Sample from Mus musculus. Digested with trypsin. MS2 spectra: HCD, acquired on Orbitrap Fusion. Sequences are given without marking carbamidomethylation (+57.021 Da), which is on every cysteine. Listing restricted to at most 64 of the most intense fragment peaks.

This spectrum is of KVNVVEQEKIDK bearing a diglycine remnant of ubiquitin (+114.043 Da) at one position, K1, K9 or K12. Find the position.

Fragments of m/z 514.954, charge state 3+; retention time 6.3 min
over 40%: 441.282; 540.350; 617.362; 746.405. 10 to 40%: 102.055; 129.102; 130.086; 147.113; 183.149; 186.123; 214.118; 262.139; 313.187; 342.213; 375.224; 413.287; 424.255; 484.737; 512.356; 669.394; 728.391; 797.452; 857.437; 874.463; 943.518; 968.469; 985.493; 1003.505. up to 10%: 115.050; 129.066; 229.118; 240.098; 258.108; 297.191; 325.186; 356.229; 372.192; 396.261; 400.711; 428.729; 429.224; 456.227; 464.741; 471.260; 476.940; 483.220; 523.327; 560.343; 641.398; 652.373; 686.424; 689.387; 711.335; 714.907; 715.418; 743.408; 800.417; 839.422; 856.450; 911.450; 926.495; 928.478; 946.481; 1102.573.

The evidence from y1 at 147.113, y2 at 262.139 and y3 at 375.224 fits K9 and not K12. Supporting ion data: b4 at 441.282, b5 at 540.350 and y4 at 617.362. Fit: K9, not K1. The modified site is K9, giving KVNVVEQEK[GG]IDK.

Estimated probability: 99%
Peak identities:
E immonium	102.055
y1-H2O	129.102
y1-NH3	130.086
y1	147.113
int(VN-CO)	186.123
int(VN)	214.118
int(VE)	229.118
int(EQ-H2O)	240.098
int(EQ)	258.108
y2	262.139
int(VNV)	313.187
b3-NH3	325.186
b3	342.213
int(K[GG]I)	356.229
y3	375.224
a4	413.287
b4-NH3	424.255
y6-H2O++	428.729
y6-NH3++	429.224
b4	441.282
a5	512.356
b5-NH3	523.327
b5	540.350
y4	617.362
a6	641.398
b6	669.394
y5-H2O	728.391
y5	746.405
b7	797.452
y6-H2O	856.450
y6-NH3	857.437
y6	874.463
b8	926.495
y7-H2O	985.493
y7	1003.505
y8	1102.573